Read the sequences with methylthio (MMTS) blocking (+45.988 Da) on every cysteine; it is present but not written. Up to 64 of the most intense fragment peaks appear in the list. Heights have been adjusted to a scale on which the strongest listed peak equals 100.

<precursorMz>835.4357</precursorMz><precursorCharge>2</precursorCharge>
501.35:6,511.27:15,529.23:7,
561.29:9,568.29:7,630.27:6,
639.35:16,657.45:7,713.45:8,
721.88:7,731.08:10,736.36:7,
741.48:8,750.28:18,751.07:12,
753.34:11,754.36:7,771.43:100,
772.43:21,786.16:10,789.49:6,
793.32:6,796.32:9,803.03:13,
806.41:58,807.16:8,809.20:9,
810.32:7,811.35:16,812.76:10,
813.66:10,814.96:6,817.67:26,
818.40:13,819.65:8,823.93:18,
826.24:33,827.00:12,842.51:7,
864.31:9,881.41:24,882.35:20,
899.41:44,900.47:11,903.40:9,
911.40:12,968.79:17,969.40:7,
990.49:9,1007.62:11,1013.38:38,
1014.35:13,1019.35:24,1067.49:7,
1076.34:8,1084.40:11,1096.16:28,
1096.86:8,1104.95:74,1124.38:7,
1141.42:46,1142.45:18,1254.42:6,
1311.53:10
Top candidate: GIGMGLGANGAPLTDVAR
Reliability: 0.99
Elemental formula: C70H120N22O23S
Explained intensity: 50%
Bonds covered: 11 of 17
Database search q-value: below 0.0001
From protein: RRM domain-containing protein (BEMITA_LOCUS9168, A0A9P0ADK5)
Protein positions: 289-306
Measured neutral mass: 1668.857 Da
Residues whose order the peaks leave open: G5-L6, P12-L13, T14-R18
Fragment assignments: y7 at 771.43, y12 at 1141.42, y9 at 899.41, y10 at 1013.38, precursor-H2O²⁺ at 826.24, b11-H2O or y9-H2O at 881.41, y7 isotope at 772.43, y12 isotope at 1142.45, y16²⁺ at 750.28, b8-H2O at 639.35, b10-NH3 at 811.35, b6-H2O at 511.27, y10 isotope at 1014.35, y11 at 1084.40, b9-H2O or y7-H2O at 753.34, y9 isotope at 900.47, y14 at 1311.53, y5 at 561.29, y17²⁺ at 807.16, y16-H2O²⁺ at 741.48, b7-H2O at 568.29, b6 at 529.23, y8 at 842.51, y15²⁺ at 721.88, y12-NH3 at 1124.38, y11-NH3 at 1067.49, a6 at 501.35

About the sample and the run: Organism(s): Bemisia tabaci. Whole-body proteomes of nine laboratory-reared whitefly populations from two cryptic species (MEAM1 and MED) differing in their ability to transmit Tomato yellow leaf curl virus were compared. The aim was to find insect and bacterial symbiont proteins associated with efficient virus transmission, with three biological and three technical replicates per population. Digestion: trypsin. Acquired on LTQ Orbitrap Velos. The fragment scans are low resolution (about ±0.5 m/z).